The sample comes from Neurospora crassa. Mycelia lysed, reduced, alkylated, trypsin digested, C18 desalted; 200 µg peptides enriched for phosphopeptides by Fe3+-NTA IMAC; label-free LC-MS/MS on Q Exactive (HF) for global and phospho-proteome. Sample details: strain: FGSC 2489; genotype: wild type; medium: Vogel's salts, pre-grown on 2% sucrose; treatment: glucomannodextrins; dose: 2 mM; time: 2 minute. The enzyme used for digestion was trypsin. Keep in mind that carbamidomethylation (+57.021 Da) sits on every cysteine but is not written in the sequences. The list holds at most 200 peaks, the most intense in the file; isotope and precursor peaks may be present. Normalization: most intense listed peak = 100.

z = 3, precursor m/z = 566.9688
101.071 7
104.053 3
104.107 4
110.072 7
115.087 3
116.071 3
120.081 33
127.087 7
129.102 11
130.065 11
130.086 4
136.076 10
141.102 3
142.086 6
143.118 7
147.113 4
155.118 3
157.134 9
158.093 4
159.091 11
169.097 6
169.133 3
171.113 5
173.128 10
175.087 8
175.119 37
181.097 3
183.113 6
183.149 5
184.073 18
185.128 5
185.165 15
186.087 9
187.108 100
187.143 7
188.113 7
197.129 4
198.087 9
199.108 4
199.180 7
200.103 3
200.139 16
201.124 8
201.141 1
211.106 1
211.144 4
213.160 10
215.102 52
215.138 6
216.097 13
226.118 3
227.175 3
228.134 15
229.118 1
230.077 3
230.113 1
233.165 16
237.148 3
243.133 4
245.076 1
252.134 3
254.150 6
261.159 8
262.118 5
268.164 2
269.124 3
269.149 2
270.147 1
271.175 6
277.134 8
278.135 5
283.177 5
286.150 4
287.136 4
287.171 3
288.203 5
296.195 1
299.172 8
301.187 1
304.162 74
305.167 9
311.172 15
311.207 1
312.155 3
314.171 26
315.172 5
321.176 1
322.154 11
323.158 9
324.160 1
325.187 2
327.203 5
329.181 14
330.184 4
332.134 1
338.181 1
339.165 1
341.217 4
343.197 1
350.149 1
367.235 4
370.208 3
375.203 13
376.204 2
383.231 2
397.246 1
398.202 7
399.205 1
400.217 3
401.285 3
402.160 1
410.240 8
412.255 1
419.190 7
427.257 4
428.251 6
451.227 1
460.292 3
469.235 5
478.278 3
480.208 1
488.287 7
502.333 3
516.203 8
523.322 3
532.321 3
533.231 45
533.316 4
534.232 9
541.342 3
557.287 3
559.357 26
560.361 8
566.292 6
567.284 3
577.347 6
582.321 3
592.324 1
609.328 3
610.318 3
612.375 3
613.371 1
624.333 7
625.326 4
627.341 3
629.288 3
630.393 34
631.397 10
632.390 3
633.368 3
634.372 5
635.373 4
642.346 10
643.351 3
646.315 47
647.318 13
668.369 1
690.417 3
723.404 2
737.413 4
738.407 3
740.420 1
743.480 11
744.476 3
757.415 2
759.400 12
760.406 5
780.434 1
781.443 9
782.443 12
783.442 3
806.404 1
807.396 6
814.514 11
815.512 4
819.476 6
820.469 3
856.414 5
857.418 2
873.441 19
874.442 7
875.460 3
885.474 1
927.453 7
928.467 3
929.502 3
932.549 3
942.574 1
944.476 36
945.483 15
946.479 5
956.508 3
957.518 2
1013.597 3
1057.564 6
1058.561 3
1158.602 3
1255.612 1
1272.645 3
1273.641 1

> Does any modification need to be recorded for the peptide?
Negative.

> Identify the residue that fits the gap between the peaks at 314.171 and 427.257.
The gap equals 113.086 and corresponds to leucine or isoleucine (L/I), which has a residue mass of 113.084.

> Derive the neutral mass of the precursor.
1697.885 Da, from (m/z − 1.00728) × 3.

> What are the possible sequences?
DVVINTIANLINDER (prob. 0.99)

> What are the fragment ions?
187.108 = a2 | 304.162 = y2 | 215.102 = b2 | 646.315 = y5 | 533.231 = y4 | 175.119 = y1 | 944.476 = y8 | 314.171 = b3 | 873.441 = y7 | 200.139 = internal IN-CO | 311.172 = internal INT-H2O | 945.483 = y8 13C | 185.165 = internal VI-CO | 228.134 = internal IN | 329.181 = internal INT | 647.318 = y5 13C | 216.097 = internal NT | 759.400 = y6 | 213.160 = internal VI | 642.346 = b6 | 198.087 = internal NT-H2O | 186.087 = internal AN | 534.232 = y4 13C | 157.134 = internal IA-CO | 305.167 = y2 13C | 516.203 = y4-NH3 | 299.172 = internal IAN | 187.143 = internal TI-CO | 874.442 = y7 13C | 188.113 = a2 13C | 199.180 = internal LI-CO | 419.190 = y3 | 624.333 = b6-H2O | 927.453 = y8-NH3 | 428.251 = internal VINT | 215.138 = internal TI | 1057.564 = y9 | 327.203 = internal VIN | 946.479 = y8 13C2 | 185.128 = internal IA | 856.414 = y7-NH3 | 760.406 = y6 13C | 315.172 = b3 13C | 158.093 = y1-NH3 | 427.257 = b4 | 286.150 = y2-H2O | 287.136 = y2-NH3 | 197.129 = internal TI-H2O | 330.184 = internal INT 13C | 341.217 = internal NLI | 737.413 = b7-H2O | 1158.602 = y10 | 629.288 = y5-NH3 | 1058.561 = y9 13C | 1272.645 = y11 | 227.175 = internal LI | 738.407 = b7-NH3 | 230.077 = internal ND | 643.351 = b6 13C | 400.217 = internal NTIA | 857.418 = y7-NH3 13C | 412.255 = internal IANL | 402.160 = y3-NH3 | 245.076 = internal DE | 1273.641 = y11 13C | 201.141 = internal IN-CO 13C

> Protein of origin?
THUMP domain-containing protein (NCU02385, Q7S4P9), residues 260 to 274.

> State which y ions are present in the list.
y1, y2, y3, y4, y5, y6, y7, y8, y9, y10 and y11.

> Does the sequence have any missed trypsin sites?
Zero missed sites.